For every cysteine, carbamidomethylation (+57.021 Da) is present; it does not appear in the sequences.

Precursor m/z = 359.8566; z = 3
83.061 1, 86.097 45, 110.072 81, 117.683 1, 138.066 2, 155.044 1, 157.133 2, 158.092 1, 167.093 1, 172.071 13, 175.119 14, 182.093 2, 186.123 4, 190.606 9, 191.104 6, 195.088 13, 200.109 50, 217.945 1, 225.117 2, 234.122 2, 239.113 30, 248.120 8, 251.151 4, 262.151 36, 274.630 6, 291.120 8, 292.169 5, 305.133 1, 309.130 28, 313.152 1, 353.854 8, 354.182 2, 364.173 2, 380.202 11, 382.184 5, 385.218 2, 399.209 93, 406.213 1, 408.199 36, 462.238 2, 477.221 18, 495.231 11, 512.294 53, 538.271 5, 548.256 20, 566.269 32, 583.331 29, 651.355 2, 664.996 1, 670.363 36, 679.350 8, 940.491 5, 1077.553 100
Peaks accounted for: 1077.553 -> p, 399.209 -> y3, 110.072 -> imm(H), 512.294 -> y4, 200.109 -> y3^2, 86.097 -> imm(L/I), 262.151 -> y2, 408.199 -> b4, 670.363 -> y6, 566.269 -> b6, 239.113 -> b5-H2O^2, 583.331 -> y5, 309.130 -> b3, 548.256 -> b6-H2O, 477.221 -> b5-H2O, 175.119 -> y1, 195.088 -> b2, 172.071 -> int(GN), 380.202 -> a4, 495.231 -> b5, 291.120 -> b3-H2O, 679.350 -> b7, 353.854 -> p-H2O^3, 248.120 -> b5^2, 274.630 -> b6-H2O^2, 191.104 -> y3-H2O^2, 382.184 -> y3-NH3, 538.271 -> a6, 940.491 -> y9, 292.169 -> y5^2, 251.151 -> int(LH), 354.182 -> p-NH3^3, 385.218 -> y7^2, 651.355 -> a7, 462.238 -> y9-NH3^2, 167.093 -> a2, 158.092 -> y1-NH3
Leading candidate: HGNVSALHSR, probability 99%
PTMs: none
Monoisotopic mass: 1076.5475 Da
Precursor error: +0.4 ppm
Explained intensity: 96%

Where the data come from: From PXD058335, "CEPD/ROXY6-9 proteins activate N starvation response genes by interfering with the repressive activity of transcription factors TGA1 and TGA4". The biological source of the sample is Arabidopsis thaliana. Sample conditions: strain: Col-0; material: root; treatment: biotin 150 µM, 1 h; extract: streptavidin pull-down of biotinylated proteins. Proteolytic enzyme: trypsin. The instrument was Q Exactive HF. Fragments with a clear isotope pattern were recalculated as singly charged ions.